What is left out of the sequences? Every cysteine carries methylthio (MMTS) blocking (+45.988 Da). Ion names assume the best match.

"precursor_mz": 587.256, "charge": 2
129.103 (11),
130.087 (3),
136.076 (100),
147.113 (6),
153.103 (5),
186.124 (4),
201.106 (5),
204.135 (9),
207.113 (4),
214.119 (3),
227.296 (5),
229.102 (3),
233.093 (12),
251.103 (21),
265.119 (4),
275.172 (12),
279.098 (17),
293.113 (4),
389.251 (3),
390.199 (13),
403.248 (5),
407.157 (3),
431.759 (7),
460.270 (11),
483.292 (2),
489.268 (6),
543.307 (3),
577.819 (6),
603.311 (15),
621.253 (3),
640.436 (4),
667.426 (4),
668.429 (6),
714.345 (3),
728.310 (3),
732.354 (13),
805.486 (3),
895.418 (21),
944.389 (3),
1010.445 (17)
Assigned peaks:
  129.103 y1-H2O+
  130.087 y1-NH3+
  136.076 Y immonium
  147.113 y1+
  186.124 y2-H2O+
  204.135 y2+
  214.119 internal NV
  251.103 a2+
  265.119 internal YE-CO
  275.172 y3+
  279.098 b2+
  293.113 internal YE
  390.199 y4+
  407.157 internal YEN
  489.268 y5+
  603.311 y6+
  714.345 y7-H2O+
  732.354 y7+
  895.418 y8+
  1010.445 y9+
First choice: YDYENVDAGK
Match confidence: high
Formula: C51H72N12O20 | Explained intensity: 75% | Measured neutral mass: 1172.497 Da | Order not shown by the fragments: none

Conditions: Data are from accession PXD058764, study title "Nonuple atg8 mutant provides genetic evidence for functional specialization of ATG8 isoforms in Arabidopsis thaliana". Derived from Arabidopsis thaliana. Sample details: strain: Col-0; material: seedlings, 7-day-old; extract: streptavidin pull-down of biotinylated proteins, on-bead trypsin digest. Protease: trypsin. The spectra come from Orbitrap Exploris 480, and fragmentation was by HCD.